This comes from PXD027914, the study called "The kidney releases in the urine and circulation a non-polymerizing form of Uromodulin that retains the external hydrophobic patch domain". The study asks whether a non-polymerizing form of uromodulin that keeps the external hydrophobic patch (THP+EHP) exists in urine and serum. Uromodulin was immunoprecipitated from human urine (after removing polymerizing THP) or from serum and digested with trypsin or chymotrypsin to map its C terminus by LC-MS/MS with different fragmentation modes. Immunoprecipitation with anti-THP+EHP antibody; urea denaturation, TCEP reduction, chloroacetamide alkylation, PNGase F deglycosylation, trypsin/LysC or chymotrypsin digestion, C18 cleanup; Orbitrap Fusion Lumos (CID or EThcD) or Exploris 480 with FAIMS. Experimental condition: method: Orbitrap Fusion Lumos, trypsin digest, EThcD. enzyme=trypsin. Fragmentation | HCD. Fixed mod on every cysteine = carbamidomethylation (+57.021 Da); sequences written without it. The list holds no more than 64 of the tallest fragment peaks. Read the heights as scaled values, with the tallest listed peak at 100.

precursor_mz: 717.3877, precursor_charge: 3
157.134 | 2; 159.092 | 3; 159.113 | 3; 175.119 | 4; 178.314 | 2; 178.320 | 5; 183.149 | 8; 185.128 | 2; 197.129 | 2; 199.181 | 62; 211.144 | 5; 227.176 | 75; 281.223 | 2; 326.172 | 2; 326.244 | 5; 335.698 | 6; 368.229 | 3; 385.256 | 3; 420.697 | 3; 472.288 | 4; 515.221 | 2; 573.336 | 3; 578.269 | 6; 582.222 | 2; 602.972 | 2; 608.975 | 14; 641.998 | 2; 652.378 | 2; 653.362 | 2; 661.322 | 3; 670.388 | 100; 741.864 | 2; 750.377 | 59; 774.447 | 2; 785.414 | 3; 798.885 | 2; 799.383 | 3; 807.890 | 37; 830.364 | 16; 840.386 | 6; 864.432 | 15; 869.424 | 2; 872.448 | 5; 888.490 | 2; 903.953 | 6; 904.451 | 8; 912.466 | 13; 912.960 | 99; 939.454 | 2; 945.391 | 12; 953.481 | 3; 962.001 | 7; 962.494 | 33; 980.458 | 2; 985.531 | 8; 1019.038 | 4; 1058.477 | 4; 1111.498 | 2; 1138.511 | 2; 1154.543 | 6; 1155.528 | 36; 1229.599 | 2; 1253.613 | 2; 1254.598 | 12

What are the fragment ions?
175.119  y1 +R
385.256  y3 +PL
472.288  y4 +S
573.336  y5 +T
670.388  y6 +P
335.698  y6 2+
785.414  y7 +D
872.448  y8 +S
985.531  y9 +I
1229.599  y11 +EN(deam)
750.377  y13 2+ +NR
807.890  y14 2+ +N(deam)
864.432  y15 2+ +L
912.960  y16 2+ +P
608.975  y16 3+
962.494  y17 2+ +V
641.998  y17 3+
1019.038  y18 2+ +I
227.176  b2 +II
326.244  b3 +V
368.229  y3-NH3
652.378  y6-H2O
653.362  y6-NH3
741.864  y13-NH3 2+
798.885  y14-H2O 2+
799.383  y14-NH3 2+
903.953  y16-H2O 2+
904.451  y16-NH3 2+
953.481  y17-H2O 2+
199.181  a2
183.149  int(PL-CO)
197.129  int(VP)
211.144  int(PL)
326.172  int(PLN(deam))
515.221  int(N(deam)NRE)

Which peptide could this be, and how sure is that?
IIVPLN(deam)NREN(deam)ISDPTSPLR
Est. probability: 90%
Close rivals: IIVPLN(deam)N(deam)RENISDPTSPLR [10%]